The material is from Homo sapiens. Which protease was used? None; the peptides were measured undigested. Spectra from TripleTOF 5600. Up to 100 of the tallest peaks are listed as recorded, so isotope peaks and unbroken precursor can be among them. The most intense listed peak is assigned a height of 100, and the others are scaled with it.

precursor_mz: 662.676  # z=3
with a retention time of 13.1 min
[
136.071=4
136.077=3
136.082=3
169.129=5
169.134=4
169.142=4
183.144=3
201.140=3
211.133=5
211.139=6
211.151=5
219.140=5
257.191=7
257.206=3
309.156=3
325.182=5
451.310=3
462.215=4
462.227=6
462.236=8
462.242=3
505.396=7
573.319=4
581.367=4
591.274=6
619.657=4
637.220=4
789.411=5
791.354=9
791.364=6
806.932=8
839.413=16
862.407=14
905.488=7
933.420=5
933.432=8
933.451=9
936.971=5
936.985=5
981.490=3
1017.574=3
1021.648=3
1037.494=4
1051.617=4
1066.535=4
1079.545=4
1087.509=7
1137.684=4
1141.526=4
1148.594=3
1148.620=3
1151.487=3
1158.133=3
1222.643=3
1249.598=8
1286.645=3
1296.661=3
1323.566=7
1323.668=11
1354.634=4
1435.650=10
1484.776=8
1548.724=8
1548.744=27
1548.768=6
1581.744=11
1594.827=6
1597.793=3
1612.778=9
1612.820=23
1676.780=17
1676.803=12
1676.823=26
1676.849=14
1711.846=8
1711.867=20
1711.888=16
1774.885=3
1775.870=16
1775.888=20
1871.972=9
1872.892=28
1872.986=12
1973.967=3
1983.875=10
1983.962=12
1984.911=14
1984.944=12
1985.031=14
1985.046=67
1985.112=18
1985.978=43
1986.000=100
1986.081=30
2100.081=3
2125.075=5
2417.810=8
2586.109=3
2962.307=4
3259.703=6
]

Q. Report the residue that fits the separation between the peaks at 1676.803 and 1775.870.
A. A difference of 99.067 is observed; it matches valine (V), residue mass 99.068.

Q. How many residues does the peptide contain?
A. Number of residues: 18.

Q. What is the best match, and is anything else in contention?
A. LPVQLQRAM[+15.9949]AAEAEASRE (0.99)

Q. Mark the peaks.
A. 462.23 -> y4, 591.27 -> y5, 789.41 -> b15-H2O²⁺, 791.35 -> y7, 862.41 -> y8, 933.43 -> y9, 936.97 -> y17²⁺, 1087.51 -> y11-CH4SO, 1151.49 -> y11, 1435.65 -> y13, 1548.74 -> y14, 1676.80 -> y15, 1711.87 -> y16-CH4SO, 1775.87 -> y16, 1872.89 -> y17, 1986.00 -> parent